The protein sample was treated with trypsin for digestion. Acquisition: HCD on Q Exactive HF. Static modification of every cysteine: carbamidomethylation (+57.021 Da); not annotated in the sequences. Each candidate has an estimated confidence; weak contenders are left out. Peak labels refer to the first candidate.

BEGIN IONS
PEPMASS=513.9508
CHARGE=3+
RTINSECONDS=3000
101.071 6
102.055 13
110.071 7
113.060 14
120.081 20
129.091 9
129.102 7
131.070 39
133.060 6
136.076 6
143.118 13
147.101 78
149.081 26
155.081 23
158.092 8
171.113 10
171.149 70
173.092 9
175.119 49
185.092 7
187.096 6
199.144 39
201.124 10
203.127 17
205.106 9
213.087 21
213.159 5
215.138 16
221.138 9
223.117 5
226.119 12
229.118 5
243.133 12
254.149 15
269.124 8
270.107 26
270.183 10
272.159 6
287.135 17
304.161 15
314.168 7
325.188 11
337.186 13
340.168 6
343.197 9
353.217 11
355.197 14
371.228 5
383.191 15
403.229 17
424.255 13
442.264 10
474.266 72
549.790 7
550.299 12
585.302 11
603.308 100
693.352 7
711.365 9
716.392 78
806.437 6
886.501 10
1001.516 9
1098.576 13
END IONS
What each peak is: immonium E (102.06); internal VA-CO (143.12); internal AT-H2O (155.08); y1-NH3 (158.09); internal VA (171.11); a2 (171.15); internal AT (173.09); y1 (175.12); internal PD-CO (185.09); b2 (199.14); internal VE-CO (201.12); internal PD (213.09); internal IE-CO (215.14); internal VE (229.12); internal IE (243.13); internal VAT-H2O (254.15); internal PDG (270.11); b3 (270.18); internal VAT (272.16); y2-NH3 (287.14); y2 (304.16); internal IEA (314.17); internal VATA (343.20); b4-H2O (353.22); b4 (371.23); internal PDGI (383.19); y3 (403.23); b5-H2O (424.26); b5 (442.26); y4 (474.27); y10²⁺ (549.79); y5 (603.31); b8-H2O (693.35); b8 (711.37); y6 (716.39); b9-H2O (806.44); y8 (886.50); y9 (1001.52); y10 (1098.58)
Possible sequences:
  VVATAPDGIIEAVER [almost certain]
Calculated mass: 1538.8304 Da
Matched intensity: 69%
Bond coverage: 13 of 14
Residues whose order the peaks leave open: none